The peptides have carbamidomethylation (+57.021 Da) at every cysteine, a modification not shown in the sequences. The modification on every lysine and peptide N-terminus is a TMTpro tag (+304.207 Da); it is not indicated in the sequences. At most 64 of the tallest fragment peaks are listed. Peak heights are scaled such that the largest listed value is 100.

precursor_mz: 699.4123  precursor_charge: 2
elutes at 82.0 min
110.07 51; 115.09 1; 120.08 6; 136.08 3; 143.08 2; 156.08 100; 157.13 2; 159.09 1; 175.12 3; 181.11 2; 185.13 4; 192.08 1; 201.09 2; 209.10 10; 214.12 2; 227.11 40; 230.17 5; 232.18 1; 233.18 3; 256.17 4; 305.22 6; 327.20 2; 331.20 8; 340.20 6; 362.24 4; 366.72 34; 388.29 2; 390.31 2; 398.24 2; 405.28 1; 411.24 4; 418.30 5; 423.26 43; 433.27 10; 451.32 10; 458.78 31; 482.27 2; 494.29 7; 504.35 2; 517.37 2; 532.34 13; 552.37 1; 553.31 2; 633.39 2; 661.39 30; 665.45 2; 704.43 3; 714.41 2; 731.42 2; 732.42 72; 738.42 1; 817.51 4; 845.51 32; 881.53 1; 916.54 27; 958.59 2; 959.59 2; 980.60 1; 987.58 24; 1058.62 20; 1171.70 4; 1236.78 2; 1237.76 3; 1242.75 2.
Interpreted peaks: 156.08 is y1; 227.11 is y2; 340.20 is y3; 411.24 is y4; 482.27 is y5; 553.31 is y6; 532.34 is b2; 845.51 is b5; 423.26 is b5 2+; 916.54 is b6; 458.78 is b6 2+; 987.58 is b7; 494.29 is b7 2+; 1058.62 is b8; 1171.70 is b9; 1242.75 is b10; 209.10 is y2-H2O; 504.35 is a2; 817.51 is a5; 959.59 is a7; 115.09 is internal-AA-CO; 143.08 is internal-AA; 157.13 is internal-AL-CO; 185.13 is internal-AL; 201.09 is internal-EA; 214.12 is internal-AAA; 256.17 is internal-AAL; 110.07 is immonium H
Top hit: ARALEAAALAH
Certainty: likely, 75%
Competing matches: ARAELAAALAH (long shot, 25%)
The order of two neighbouring residues is in doubt.
Observed mass: 1396.810 Da

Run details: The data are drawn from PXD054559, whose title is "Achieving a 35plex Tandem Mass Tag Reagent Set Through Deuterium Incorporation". Organism(s): Homo sapiens. Sample details: material: cells. Enzyme: trypsin. For these spectra the fragmentation method was HCD.